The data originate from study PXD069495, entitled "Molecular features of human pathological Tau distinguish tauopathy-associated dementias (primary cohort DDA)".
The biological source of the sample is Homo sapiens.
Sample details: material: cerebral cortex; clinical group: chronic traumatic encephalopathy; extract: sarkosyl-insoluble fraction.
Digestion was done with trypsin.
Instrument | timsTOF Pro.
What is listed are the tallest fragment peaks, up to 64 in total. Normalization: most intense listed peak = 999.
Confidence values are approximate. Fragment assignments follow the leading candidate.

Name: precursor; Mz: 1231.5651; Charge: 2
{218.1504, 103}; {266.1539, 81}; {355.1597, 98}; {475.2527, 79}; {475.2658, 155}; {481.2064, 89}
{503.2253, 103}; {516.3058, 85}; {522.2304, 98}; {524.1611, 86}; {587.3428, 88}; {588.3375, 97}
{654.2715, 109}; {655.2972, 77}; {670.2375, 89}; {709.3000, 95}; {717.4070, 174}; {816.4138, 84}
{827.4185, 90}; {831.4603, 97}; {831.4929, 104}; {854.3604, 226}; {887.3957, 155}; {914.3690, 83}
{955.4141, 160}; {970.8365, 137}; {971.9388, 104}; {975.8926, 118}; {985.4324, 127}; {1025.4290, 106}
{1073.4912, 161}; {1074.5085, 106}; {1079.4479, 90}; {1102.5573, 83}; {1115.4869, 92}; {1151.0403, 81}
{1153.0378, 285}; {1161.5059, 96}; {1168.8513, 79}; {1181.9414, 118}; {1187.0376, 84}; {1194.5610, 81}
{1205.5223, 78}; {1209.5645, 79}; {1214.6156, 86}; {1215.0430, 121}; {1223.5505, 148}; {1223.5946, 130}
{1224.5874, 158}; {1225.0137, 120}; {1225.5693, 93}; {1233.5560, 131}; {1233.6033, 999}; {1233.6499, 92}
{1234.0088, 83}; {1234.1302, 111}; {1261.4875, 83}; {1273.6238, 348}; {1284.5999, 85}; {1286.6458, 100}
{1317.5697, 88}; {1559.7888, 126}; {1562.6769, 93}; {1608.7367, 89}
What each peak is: y2 218.1504, y4 475.2658, b6-H2O 503.2253, b9 854.3604, b10 955.4141, y19^2+ 1073.4912, y9 1102.5573, y22-H2O^2+ 1187.0376, y11 1273.6238, y14 1608.7367
First choice: ASASGFADFTSFGNEEQQLAWAK (0.90)
Precursor mass error: -1.2 ppm
Matched intensity: 19%
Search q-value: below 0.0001
From protein: Isoform 2 of Epidermal growth factor receptor substrate 15-like 1 (EPS15L1, Q9UBC2-2)
Neutral mass: 2461.116 Da
Stretches of unproven order: A1-S4, G5-F9, S11-F12, G13-N14, E15-L19, A20-W21, A22-K23